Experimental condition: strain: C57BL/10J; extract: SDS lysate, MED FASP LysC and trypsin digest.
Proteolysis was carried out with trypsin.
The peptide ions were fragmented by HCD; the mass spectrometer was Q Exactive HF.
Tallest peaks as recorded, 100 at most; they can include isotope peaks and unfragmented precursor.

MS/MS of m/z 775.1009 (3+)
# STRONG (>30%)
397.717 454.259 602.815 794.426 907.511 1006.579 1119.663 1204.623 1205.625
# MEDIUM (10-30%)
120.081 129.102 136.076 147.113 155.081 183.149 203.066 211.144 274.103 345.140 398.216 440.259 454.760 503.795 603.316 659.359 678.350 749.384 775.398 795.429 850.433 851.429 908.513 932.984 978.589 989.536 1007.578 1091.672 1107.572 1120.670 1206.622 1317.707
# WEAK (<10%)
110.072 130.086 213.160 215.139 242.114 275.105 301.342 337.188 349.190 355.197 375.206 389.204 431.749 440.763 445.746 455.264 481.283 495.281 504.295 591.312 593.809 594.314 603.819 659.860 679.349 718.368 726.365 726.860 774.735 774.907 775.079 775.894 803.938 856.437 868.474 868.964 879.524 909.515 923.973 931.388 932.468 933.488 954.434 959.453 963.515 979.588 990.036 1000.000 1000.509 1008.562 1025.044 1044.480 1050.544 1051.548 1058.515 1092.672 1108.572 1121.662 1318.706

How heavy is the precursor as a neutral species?
Evaluating 3 × (m/z − 1.00728) gives 2322.281 Da.

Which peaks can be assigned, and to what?
1204.623 y12, 454.259 b10^2+, 907.511 b10, 1205.625 y12 iso1, 602.815 y12^2+, 794.426 b9, 1006.579 b11, 1119.663 b12, 397.717 b9^2+, 454.760 b10^2+ iso1, 603.316 y12^2+ iso1, 850.433 y8, 908.513 b10 iso1, 1007.578 b11 iso1, 1120.670 b12 iso1, 1206.622 y12 iso2, 1091.672 a12, 795.429 b9 iso1, 1317.707 y13, 1107.572 y11, 147.113 y1, 211.144 internal-LP, 659.359 y13^2+, 129.102 y1-18, 749.384 y7, 183.149 internal-LP-28, 978.589 a11, 678.350 y6, 398.216 b9^2+ iso1, 503.795 b11^2+, 851.429 y8 iso1, 155.081 internal-GP, 1092.672 a12 iso1, 963.515 y9, 1108.572 y11 iso1, 1050.544 y10, 909.515 b10 iso2, 659.860 y13^2+ iso1, 455.264 b10^2+ iso2, 445.746 b10-17^2+, 1318.706 y13 iso1, 593.809 y12-18^2+, 242.114 internal-PGS, 603.819 y12^2+ iso2, 979.588 a11 iso1, 355.197 internal-LPGS, 389.204 b9-17^2+, 504.295 b11^2+ iso1, 349.190 y3, 130.086 y1-17, 1051.548 y10 iso1, 679.349 y6 iso1, 213.160 internal-LV, 215.139 internal-LT, 594.314 y12-18^2+ iso1, 495.281 b11-17^2+, 591.312 y5

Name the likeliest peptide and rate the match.
AVRAAGPGNLVLPGSLTASLECVK [0.99]

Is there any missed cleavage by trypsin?
1, after R3.

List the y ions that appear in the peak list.
y1, y3, y5, y6, y7, y8, y9, y10, y11, y12 and y13.

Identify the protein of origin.
APC membrane recruitment protein 2 (Amer2, Q8CCJ4), residues 209 to 232.